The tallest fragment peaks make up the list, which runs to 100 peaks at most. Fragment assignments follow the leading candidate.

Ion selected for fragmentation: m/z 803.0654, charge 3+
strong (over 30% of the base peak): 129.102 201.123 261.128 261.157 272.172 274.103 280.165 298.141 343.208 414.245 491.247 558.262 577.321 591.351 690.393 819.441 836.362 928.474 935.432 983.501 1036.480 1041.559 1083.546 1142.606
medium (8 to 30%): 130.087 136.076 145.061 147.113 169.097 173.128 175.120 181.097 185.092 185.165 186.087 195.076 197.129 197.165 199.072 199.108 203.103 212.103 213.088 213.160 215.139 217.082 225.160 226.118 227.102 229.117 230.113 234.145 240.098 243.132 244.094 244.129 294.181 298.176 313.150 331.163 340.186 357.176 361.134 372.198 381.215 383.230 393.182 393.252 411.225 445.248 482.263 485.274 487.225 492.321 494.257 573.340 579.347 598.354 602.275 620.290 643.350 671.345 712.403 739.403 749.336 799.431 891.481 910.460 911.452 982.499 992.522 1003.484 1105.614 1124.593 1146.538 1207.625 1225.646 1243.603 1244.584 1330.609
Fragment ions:
- 836.362: y7
- 129.102: y1-H2O
- 928.474: b8
- 261.157: y2
- 935.432: y8
- 1036.480: y9
- 1041.559: b9
- 491.247: y4
- 1142.606: b10
- 147.113: y1
- 1225.646: b11-H2O
- 620.290: y5
- 910.460: b8-H2O
- 313.150: TTQ-H2O internal
- 749.336: y6
- 1124.593: b10-H2O
- 799.431: b7
- 598.354: b5
- 331.163: TTQ internal
- 130.087: y1-NH3
- 225.160: b2-NH3
- 712.403: b6
- 485.274: b4
- 244.129: y2-NH3
- 1146.538: y10-H2O
- 357.176: LNE internal
- 911.452: b8-NH3
- 602.275: y5-H2O
Suggested sequence: KLNELNSELTTQTVSEETENK, very strong
Chemical formula: C99H167N27O42; Theoretical neutral mass: 2406.1762 Da; Mass error: -0.8 ppm; Matched intensity: 33%; Backbone bonds with an ion: 15 of 20; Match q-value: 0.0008; Neutral mass: 2406.174 Da

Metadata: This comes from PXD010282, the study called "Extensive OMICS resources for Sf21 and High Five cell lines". The study's record names Spodoptera frugiperda and Trichoplusia ni. Conditions of this sample: strain: Sf21; material: cells; extract: tryptic peptides, high pH reversed-phase prefractionated; method: MaxQuant Andromeda peak list, HCD FTMS. The sample was digested using trypsin. Processing: isotope clusters collapsed and converted to charge 1; other peaks left as measured.